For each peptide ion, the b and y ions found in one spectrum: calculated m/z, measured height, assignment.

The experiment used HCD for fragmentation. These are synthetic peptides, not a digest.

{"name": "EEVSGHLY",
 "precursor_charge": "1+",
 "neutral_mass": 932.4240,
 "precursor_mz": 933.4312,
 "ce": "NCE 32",
 "mz": [259.092,432.224,489.246,576.278,639.273,675.346,752.357],
 "y": [81,315,179,218,1000,93,497],
 "ion": ["b(2)","y(3)","y(4)","y(5)","b(6)","y(6)","b(7)"]}

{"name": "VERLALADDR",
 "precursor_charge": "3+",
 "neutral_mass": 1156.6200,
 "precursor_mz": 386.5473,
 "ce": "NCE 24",
 "mz": [175.119,193.113,203.090,229.118,238.609,249.655,285.174,290.146,295.151,341.716,377.235,385.219,405.173,465.262,476.210,498.303,529.783,569.341,589.294,660.331,682.425,753.462,773.415],
 "y": [226,13,10,27,67,28,86,483,53,12,6,86,491,233,1000,94,830,879,279,40,245,13,11],
 "ion": ["y(1)","b(3)^2","y(3)^2","b(2)","y(4)^2","b(4)^2","b(5)^2","y(2)","y(5)^2","b(6)^2","b(7)^2","b(3)","y(3)","y(8)^2","y(4)","b(4)","y(9)^2","b(5)","y(5)","y(6)","b(6)","b(7)","y(7)"]}

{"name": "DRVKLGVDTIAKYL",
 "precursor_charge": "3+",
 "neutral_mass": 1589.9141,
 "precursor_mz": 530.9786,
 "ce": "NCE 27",
 "mz": [132.102,272.135,295.165,306.695,335.206,371.204,384.740,412.232,423.260,442.253,492.777,494.297,499.299,549.319,584.838,607.381,612.383,648.885,669.404,708.429,730.417,768.473,823.456,883.500,979.546,1097.631,1168.668],
 "y": [131,27,622,48,23,19,210,18,90,384,110,202,90,216,246,90,57,1000,28,130,153,27,132,36,13,38,62],
 "ion": ["y(1)","b(2)","y(2)","b(5)^2","b(6)^2","b(3)","b(7)^2","y(7)^2","y(3)","b(8)^2","b(9)^2","y(4)","b(4)","b(10)^2","b(11)^2","y(5)","b(5)","b(12)^2","b(6)","y(6)","b(13)^2","b(7)","y(7)","b(8)","y(9)","b(10)","b(11)"]}

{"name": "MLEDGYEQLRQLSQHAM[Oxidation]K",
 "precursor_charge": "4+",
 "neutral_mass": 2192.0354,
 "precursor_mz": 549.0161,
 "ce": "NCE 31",
 "mz": [147.113,245.132,294.148,359.171,365.185,374.174,452.579,495.593,502.244,549.947,557.793,568.954,607.297,614.335,630.303,678.364,717.335,742.886,824.417,830.419,846.406,852.928,910.441,958.477,974.963],
 "y": [127,695,202,32,246,49,25,51,250,221,333,174,165,316,90,649,338,1000,172,43,90,664,640,46,262],
 "ion": ["y(1)","b(2)","y(2)","y(6)^2","y(3)","b(3)","y(11)^3","y(12)^3","y(4)","y(13)^3","y(9)^2","y(14)^3","y(15)^3","y(10)^2","y(5)","y(11)^2","y(6)","y(12)^2","y(13)^2","y(7)","b(14)^2","y(14)^2","y(15)^2","y(8)","y(16)^2"]}